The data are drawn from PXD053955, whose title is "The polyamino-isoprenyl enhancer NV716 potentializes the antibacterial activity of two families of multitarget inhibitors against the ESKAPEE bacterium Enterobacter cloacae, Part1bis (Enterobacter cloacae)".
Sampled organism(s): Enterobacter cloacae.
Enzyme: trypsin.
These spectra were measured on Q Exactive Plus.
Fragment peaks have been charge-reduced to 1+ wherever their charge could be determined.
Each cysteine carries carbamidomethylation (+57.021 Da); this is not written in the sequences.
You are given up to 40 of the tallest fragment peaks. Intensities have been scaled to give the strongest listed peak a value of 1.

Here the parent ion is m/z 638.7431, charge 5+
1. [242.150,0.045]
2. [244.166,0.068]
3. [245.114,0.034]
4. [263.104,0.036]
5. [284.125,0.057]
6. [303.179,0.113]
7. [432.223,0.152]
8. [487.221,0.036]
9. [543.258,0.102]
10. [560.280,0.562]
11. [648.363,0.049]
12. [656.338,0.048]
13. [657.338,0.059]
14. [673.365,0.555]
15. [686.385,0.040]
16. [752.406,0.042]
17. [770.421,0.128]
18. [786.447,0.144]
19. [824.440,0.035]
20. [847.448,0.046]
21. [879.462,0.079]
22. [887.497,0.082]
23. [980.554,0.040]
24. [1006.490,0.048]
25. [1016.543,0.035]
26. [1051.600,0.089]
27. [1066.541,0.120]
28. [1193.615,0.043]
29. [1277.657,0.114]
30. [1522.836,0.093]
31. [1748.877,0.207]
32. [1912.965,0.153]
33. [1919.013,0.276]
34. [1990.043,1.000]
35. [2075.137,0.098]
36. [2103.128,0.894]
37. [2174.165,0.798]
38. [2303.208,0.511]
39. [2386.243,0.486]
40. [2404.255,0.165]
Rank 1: RADEGKLPLALDSRPPSDALAETLLQEQR
Match probability: 0.99
Modified residues: none; Calculated monoisotopic mass: 3188.6790 Da; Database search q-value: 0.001; Measured neutral mass: 3188.679 Da; Residues whose order the peaks leave open: R1-K6, P8-L9, L11-R14, P15-D18, Q28-R29
Assigned peaks:
mz,ion
303.179,y2 +QR
432.223,y3 +E
560.280,y4 +Q
673.365,y5 +L
786.447,y6 +L
887.497,y7 +T
1016.543,y8 +E
657.338,b6
770.421,b7 +L
980.554,b9 +PL
1051.600,b10 +A
1522.836,b14
1919.013,b18
1990.043,b19 +A
2103.128,b20 +L
2174.165,b21 +A
2303.208,b22 +E
2404.255,b23 +T
543.258,y4-NH3
656.338,y5-NH3
752.406,b7-H2O
2386.243,b23-H2O
1193.615,b23-H2O 2+
2075.137,a20
242.150,internal LQ